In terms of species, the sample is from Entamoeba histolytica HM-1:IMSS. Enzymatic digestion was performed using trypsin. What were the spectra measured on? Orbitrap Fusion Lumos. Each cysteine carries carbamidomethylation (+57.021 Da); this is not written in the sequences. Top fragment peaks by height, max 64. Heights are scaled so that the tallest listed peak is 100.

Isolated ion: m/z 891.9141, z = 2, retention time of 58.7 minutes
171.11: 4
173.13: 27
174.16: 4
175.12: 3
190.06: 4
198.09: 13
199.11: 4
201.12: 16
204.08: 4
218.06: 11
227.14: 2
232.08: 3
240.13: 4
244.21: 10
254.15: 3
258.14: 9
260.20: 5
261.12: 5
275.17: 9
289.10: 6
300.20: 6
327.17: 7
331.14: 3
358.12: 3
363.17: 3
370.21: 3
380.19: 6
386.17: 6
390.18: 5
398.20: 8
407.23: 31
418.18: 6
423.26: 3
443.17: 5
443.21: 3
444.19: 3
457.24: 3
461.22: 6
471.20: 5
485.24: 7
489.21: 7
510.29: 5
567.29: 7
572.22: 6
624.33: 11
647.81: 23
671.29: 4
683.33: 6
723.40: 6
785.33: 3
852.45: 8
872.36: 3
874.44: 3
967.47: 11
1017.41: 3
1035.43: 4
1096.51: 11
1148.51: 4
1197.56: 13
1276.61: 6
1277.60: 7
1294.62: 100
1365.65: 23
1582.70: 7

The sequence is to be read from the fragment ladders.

Neutral precursor mass: 1781.814 Da, from m/z 891.9141 at charge 2+.

In the y series, reading runs from the C-terminus and begins at water plus a proton (19.018):
y2 260.20: +241.18 = tentatively K + L/I, order unknown
y3 423.26: +163.06 = Y
y4 510.29: +87.03 = S
y5 624.33: +114.04 = N
y6 723.40: +99.07 = V
y7 852.45: +129.05 = E
y8 967.47: +115.02 = D
y9 1096.51: +129.04 = E
y10 1197.56: +101.05 = T
y11 1294.62: +97.06 = P
y12 1365.65: +71.03 = A
y14 1582.70: +217.05 = tentatively C(+57.02) + G, order unknown
From: last y ion; to: whole peptide (MH+); difference: 200.12 = tentatively L/I + S, or T + V, order unknown

b series, N-terminal end first, starting from the mass of a proton (1.007):
b2 201.12: +200.11 = tentatively L/I + S, or T + V, order unknown
b3 258.14: +57.02 = G
b4 418.18: +160.04 = C(+57.02)
b5 489.21: +71.03 = A

Putting the steps together: (200.11 Da)GCAPTEDEVNSY(241.18 Da). This is not a full sequence.

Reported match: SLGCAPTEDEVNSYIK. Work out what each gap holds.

- SL: calculated 200.116, observed 200.11
- IK: calculated 241.179, observed 241.18
Whole peptide: calculated 1781.814 Da, measured 1781.814.

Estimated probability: 99%
Annotation: 260.20 = y2, 423.26 = y3, 510.29 = y4, 624.33 = y5, 723.40 = y6, 852.45 = y7, 967.47 = y8, 1096.51 = y9, 1197.56 = y10, 1294.62 = y11, 647.81 = y11²⁺, 1365.65 = y12, 683.33 = y12²⁺, 1582.70 = y14, 201.12 = b2, 258.14 = b3, 418.18 = b4, 489.21 = b5, 1276.61 = y11-H2O, 1277.60 = y11-NH3, 240.13 = b3-H2O, 471.20 = b5-H2O, 173.13 = a2, 390.18 = a4, 461.22 = a5, 171.11 = internal LG, 190.06 = internal GC-CO, 199.11 = internal PT, 204.08 = internal CA-CO, 218.06 = internal GC, 232.08 = internal CA, 289.10 = internal GCA, 331.14 = internal LGC, 443.17 = internal PTED, 572.22 = internal PTEDE, 671.29 = internal PTEDEV